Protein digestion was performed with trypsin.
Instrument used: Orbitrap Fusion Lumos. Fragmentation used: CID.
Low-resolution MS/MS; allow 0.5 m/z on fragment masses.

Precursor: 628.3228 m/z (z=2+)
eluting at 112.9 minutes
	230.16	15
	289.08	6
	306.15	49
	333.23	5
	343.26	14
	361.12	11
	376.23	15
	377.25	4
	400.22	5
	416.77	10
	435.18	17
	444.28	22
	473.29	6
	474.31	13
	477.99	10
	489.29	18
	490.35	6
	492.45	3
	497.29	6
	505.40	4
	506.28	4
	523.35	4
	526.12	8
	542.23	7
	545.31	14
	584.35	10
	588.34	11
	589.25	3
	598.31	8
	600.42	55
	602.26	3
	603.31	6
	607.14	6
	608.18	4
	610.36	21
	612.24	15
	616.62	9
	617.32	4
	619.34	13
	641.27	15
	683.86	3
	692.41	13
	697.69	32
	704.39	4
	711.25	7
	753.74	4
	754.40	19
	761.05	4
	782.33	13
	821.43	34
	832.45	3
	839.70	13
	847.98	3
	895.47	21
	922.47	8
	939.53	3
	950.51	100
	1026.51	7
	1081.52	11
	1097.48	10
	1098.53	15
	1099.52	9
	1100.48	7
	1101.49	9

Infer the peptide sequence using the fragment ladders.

From precursor m/z 628.3228 and charge 2+, the neutral mass comes to 1254.631 Da.

The y series goes from the C-terminus, and its starting value is water plus a proton (19.018):
y2 306.15: +287.13 = perhaps M + R, or T + W (order unknown)
y3 435.18: +129.03 = E
y5 711.25: +276.07 = perhaps E + F, or E + M(+15.99), or L/I + Y (order unknown)
y6 782.33: +71.08 = A
y7 895.47: +113.14 = L/I
Final y -> MH+: 360.17 = M with the terminal +229.16

b ladder as read from the N-terminus, with a proton (1.007) as the base:
b1 361.12: +360.11 = M with the terminal +229.16
b2 474.31: +113.19 = L/I
b3 545.31: +71.00 = A
b4 692.41: +147.10 = F
b5 821.43: +129.02 = E
b6 950.51: +129.08 = E
b7 1081.52: +131.01 = M
(MH+ - H2O) less the final b ion: 156.11 = R

The sequence assigned to this spectrum is [TMT6plex]-MLAFEEMR, and its computed mass is 1254.630 Da. Caveat: nothing in these steps tells L from I.

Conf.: very high, 99%
Annotation:
- 289.08: y(2)-NH3
- 306.15: y(2)
- 333.23: a(1)
- 361.12: b(1)
- 435.18: y(3)
- 474.31: b(2)
- 545.31: b(3)
- 619.34: precursor-H2O++
- 692.41: b(4)
- 711.25: y(5)
- 782.33: y(6)
- 821.43: b(5)
- 895.47: y(7)
- 922.47: a(6)
- 950.51: b(6)
- 1081.52: b(7)